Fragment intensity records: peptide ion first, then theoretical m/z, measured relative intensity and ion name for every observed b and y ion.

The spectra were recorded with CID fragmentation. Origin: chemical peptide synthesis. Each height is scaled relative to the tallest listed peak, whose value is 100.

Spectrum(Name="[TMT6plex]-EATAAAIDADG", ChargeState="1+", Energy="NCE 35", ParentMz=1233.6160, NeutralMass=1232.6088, mass_to_charge=[972.5200,1158.5840,744.4089,857.4930,673.3718,1043.5570,602.3347,531.2976,430.2499,359.2128,703.3257], relInt=[100.0,98.0,68.0,49.0,47.0,28.0,25.0,13.0,7.0,3.0,2.0], ion=["b8","b10","b6","b7","b5","b9","b4","b3","b2","b1","y8"])

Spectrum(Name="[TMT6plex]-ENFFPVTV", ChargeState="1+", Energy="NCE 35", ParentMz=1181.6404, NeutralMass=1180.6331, mass_to_charge=[767.3926,620.3242,963.5137,1064.5614,473.2557,864.4453,359.2128], relInt=[100.0,35.0,34.0,24.0,10.0,7.0,2.0], ion=["b4","b3","b6","b7","b2","b5","b1"])

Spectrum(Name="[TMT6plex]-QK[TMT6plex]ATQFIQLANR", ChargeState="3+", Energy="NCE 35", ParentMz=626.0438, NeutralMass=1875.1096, mass_to_charge=[861.4941,702.4242,581.8528,508.3187,851.5062,759.9514,758.9662,638.3949,444.2894,358.2288,794.4848,601.3416,393.7655,714.4257,715.4867,473.2831,989.5527,495.2800,1090.6003,1162.6985,360.1990,545.8038,786.5238,581.3224,1161.6375,301.1745,1015.6301], relInt=[100.0,56.8,55.6,43.2,30.9,25.9,23.5,21.0,18.5,14.8,14.8,13.6,12.3,12.3,8.6,7.4,6.2,4.9,4.9,4.9,3.7,3.7,3.7,2.5,2.5,1.2,1.2], ion=["y7","b8(2+)","b6(2+)","b5(2+)","b11(2+)","y11(2+)","b9(2+)","b7(2+)","b4(2+)","b1","b10(2+)","y5","b3(2+)","y6","b2","y4","y8","y8(2+)","y9","b6","y3","y9(2+)","b3","y10(2+)","y10","y5(2+)","b5"])

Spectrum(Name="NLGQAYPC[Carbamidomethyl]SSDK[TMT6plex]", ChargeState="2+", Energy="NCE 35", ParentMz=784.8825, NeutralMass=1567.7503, mass_to_charge=[922.4501,647.3148,1085.5134,671.3190,1156.5505,484.2514,991.4302,1341.6306,376.2757,461.7287,744.3675,543.2604,578.3347,665.3668,727.8610,413.2143,825.3974,904.3982,491.3027,642.8082,1193.4891], relInt=[100.0,24.0,19.0,14.0,9.0,6.0,6.0,6.0,5.0,5.0,4.0,3.0,3.0,3.0,3.0,2.0,2.0,2.0,1.0,1.0,1.0], ion=["y6","b6","y7","y10(2+)","y8","b5","b9","y10","y1","y6(2+)","b7","y7(2+)","y3","y4","y11(2+)","b4","y5","b8","y2","y9(2+)","b11"])

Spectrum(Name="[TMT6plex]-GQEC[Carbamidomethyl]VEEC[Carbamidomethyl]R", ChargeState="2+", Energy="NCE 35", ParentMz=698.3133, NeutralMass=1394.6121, mass_to_charge=[1061.4771,335.1496,932.4345,464.1922,803.3919,544.2928,1221.5077,852.3339,415.2502,981.3765,593.2348,704.3235,287.1917,426.6706,692.3032,297.1210,346.6552], relInt=[100.0,70.0,56.0,40.0,40.0,38.0,25.0,24.0,14.0,10.0,9.0,9.0,8.0,4.0,4.0,3.0,2.0], ion=["b7","y2","b6","y3","b5","b3","b8","y6","b2","y7","y4","b4","b1","y6(2+)","y5","y4(2+)","y5(2+)"])

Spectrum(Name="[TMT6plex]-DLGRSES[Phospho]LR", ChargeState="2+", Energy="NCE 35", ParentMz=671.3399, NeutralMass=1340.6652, mass_to_charge=[345.1971,997.4827,887.4784,442.7029,288.2030,455.2014,499.2450,458.2812,884.3986,584.2440,444.2429,515.3027,758.4358,527.7420,1054.4768,1167.5608,379.7216,414.1922,827.3771], relInt=[100.0,60.0,56.0,27.0,26.0,21.0,14.0,9.0,7.0,6.0,5.0,5.0,5.0,4.0,3.0,3.0,1.0,1.0,1.0], ion=["b1","y8","b6","y7(2+)","y2","y3","y8(2+)","b2","y7","y4","b6(2+)","b3","b5","b7(2+)","b7","b8","b5(2+)","y6(2+)","y6"])

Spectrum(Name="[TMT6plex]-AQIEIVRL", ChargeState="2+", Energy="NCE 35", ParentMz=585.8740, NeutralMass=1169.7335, mass_to_charge=[671.3926,784.4766,500.3555,520.3267,883.5450,429.2659,542.3500,870.5407,301.2073,742.4822,387.2714,629.3981,288.2030,371.7447], relInt=[100.0,60.0,54.0,51.0,34.0,23.0,20.0,20.0,15.0,15.0,14.0,12.0,4.0,2.0], ion=["b4","b5","y4","b7(2+)","b6","b2","b3","y7","b1","y6","y3","y5","y2","y6(2+)"])

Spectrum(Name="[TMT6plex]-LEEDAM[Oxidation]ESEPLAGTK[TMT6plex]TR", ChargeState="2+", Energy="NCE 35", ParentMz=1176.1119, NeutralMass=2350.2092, mass_to_charge=[1072.6676,716.3664,1635.8573,1279.5562,1288.7422,1063.4816,818.4323,791.4937,787.4035,862.5308,1417.7848,601.3395,1089.0560,1201.7102,1560.7301,934.4389,1150.5135,940.4671,1004.9883,472.2969,1750.8843,1489.6930,633.4245,1617.7516,875.9458,1564.8202,1879.9269,644.8748,536.8375,734.4722,975.6149,343.2543,709.3961,1038.5322,782.9138,1376.6089], relInt=[100.0,94.0,63.0,42.0,40.0,26.0,23.0,20.0,17.0,17.0,17.0,13.0,13.0,13.0,13.0,12.0,12.0,11.0,11.0,10.0,10.0,9.0,8.0,8.0,7.0,7.0,6.0,4.0,3.0,3.0,3.0,2.0,2.0,2.0,1.0,1.0], ion=["y8","b4","y13","b9","y10","b7","y13(2+)","y5","b5","y6","y11","b3","b16(2+)","y9","b12","b6","b8","y15(2+)","y16(2+)","b2","y14","b11","y3","b13","y14(2+)","y12","y15","y10(2+)","y8(2+)","y4","y7","b1","y11(2+)","b15(2+)","y12(2+)","b10"])